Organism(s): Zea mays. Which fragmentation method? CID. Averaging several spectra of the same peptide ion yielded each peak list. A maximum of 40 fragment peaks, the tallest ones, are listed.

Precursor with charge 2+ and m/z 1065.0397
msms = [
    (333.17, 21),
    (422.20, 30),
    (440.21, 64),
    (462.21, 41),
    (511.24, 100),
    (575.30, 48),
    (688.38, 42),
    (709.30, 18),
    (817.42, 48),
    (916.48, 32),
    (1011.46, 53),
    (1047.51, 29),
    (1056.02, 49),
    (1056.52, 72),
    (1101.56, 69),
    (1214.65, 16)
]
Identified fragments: b5-NH3+ (511.24), parent-H2O++ isotope (1056.52), y10+ (1101.56), b4-NH3+ (440.21), b10-NH3+ (1011.46), parent-H2O++ (1056.02), y7+ (817.42), y5+ (575.30), y6+ (688.38), y4+ (462.21), y8+ (916.48), y3+ (333.17), y11+ (1214.65)
Proposed peptide: QQSLASEGNIGQVELLEEGK (0.90)
Modifications: none | Cleavages seen: 8 of 19 | Order not fixed by the main ion series: Q1-N9, G11-Q12, E18-K20